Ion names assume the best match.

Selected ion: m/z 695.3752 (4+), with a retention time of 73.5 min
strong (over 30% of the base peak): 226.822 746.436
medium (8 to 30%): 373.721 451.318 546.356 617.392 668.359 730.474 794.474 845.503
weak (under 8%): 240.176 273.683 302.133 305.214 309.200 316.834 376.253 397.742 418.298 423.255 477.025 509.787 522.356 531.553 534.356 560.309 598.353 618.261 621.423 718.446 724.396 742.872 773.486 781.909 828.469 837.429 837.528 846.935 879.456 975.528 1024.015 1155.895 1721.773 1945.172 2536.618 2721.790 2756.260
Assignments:
305.214: whole tag
397.742: y4++
418.298: b1
451.318: y1
509.787: y6++
534.356: y2-CH4SO
546.356: b2
560.309: y7++
598.353: y2
617.392: b3
724.396: y10++
730.474: y4-CH4SO
746.436: b4
781.909: y11++
794.474: y4
828.469: b5-NH3
837.429: y12-H2O++
845.503: b5
ID: [+304.2071]-LQAEVLEEDLNTTSHPVM[+15.9949]K[+304.2071]
Reliability: secure, 99%
Modifications: a TMTpro tag on the N-terminus, oxidation on M18 and a TMTpro tag on K19
Calculated monoisotopic mass: 2777.4766 Da
Precursor mass error: -1.8 ppm
Matched intensity: 46%
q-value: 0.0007
Protein match: histidine kinase (Bd3450, Q6MHT8)
Order not fixed by the main ion series: L6-E8, L10-T12, S14-H15, P16-V17

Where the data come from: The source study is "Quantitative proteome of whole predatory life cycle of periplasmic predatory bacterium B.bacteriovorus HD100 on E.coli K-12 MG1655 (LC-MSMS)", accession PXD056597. The material is from Bdellovibrio bacteriovorus HD100. Sample conditions: strain: HD100 and K-12 MG1655; material: cell pellet; genotype: wild type; medium: Ca/HEPES buffer. The digestion used trypsin. Acquisition was done on Orbitrap Fusion Lumos.